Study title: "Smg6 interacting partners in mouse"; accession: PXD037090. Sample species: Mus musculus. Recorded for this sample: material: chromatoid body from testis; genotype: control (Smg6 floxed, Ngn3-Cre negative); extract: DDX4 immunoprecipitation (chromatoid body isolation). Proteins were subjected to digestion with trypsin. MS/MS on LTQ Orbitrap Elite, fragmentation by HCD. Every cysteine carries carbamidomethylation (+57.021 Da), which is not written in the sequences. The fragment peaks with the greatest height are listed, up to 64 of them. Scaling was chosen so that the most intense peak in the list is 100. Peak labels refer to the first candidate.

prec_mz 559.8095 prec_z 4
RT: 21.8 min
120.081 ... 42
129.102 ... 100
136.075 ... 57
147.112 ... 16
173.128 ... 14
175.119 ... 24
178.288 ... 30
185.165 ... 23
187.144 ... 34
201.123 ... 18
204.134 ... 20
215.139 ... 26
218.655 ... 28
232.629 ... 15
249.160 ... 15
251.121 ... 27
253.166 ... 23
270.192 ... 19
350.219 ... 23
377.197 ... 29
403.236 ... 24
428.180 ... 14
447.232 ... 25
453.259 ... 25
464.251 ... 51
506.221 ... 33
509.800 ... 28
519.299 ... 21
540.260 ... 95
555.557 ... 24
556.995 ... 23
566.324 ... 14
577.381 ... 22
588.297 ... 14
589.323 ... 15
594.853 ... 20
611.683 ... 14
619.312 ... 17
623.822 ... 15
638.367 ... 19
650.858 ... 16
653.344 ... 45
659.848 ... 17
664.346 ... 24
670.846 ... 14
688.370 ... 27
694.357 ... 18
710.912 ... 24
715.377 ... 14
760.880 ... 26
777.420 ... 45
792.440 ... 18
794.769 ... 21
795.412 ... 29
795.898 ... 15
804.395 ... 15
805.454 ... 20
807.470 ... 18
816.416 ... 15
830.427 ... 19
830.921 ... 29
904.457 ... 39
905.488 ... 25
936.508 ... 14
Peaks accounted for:
175.12 → y1+ +R
377.20 → y3+ +AM
540.26 → y4+ +Y
653.34 → y5+ +L
816.42 → y6+ +Y
650.86 → y10++
715.38 → y11++ +E
830.43 → y13++ +TE
270.19 → b2+ +IR
577.38 → b5+ +PPL
807.47 → b7+ +TE
936.51 → b8+ +E
710.91 → b12++
792.44 → b13++ +Y
566.32 → b14+++ +L
253.17 → b2-NH3+
350.22 → b3-NH3+
555.56 → p-NH3++++
136.08 → Y immonium
Suggested sequence: IRPPLTEEKIDKYLYAMR (almost certain)
Monoisotopic mass: 2235.2086 Da; Backbone bonds with an ion: 9 of 17; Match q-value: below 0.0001; From protein: Hexokinase-1 (Hk1, P17710); Location: 69-86; Neutral mass: 2235.209 Da; Order not fixed by the main ion series: I1-R2, P3-L5, T6-E7, K9-K12, A16-M17